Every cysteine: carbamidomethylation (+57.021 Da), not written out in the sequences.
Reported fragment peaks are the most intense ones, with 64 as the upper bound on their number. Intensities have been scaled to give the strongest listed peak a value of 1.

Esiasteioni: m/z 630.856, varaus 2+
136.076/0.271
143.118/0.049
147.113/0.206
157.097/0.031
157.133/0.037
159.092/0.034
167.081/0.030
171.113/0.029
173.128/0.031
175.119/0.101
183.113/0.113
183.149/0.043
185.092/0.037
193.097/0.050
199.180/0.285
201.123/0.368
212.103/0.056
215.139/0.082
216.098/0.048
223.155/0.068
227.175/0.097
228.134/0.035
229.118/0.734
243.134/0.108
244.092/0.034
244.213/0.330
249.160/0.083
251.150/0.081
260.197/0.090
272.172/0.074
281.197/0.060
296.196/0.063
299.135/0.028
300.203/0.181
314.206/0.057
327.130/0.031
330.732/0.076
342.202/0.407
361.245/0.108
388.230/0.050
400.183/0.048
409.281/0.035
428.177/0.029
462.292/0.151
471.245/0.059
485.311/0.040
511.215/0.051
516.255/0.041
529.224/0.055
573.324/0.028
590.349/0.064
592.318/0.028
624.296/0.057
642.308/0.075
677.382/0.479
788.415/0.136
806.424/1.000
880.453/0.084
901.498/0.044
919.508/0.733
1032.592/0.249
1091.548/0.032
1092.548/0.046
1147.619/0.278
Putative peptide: IDIIESQTTLK
Certainty: confident
Formula: C55H97N13O20
Theoretical neutral mass: 1259.6973 Da
Bonds covered: 10 of 10
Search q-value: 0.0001
Protein's organism: Entamoeba histolytica
Order not fixed by the main ion series: none
Labelled peaks: y1 (147.113), y2 (260.197), y3 (361.245), y4 (462.292), y5 (590.349), y6 (677.382), y7 (806.424), y8 (919.508), y9 (1032.592), y10 (1147.619), b2 (229.118), b3 (342.202), y5-17 (573.324), y7-18 (788.415), y8-18 (901.498), a2 (201.123), a3 (314.206), int II-28 (199.180), int TL (215.139), int SQ (216.098), int II (227.175), int IE (243.134), int DIIE (471.245)

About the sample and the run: The analysed material came from Entamoeba histolytica HM-1:IMSS. The sample: strain: HM-1:IMSS; material: trophozoites; genotype: empty vector (pEhEx-HA mock); treatment: DSP crosslinking; medium: BIS medium; extract: anti-HA co-immunoprecipitation eluate. The digestion used trypsin. The spectra were recorded on Orbitrap Fusion Lumos.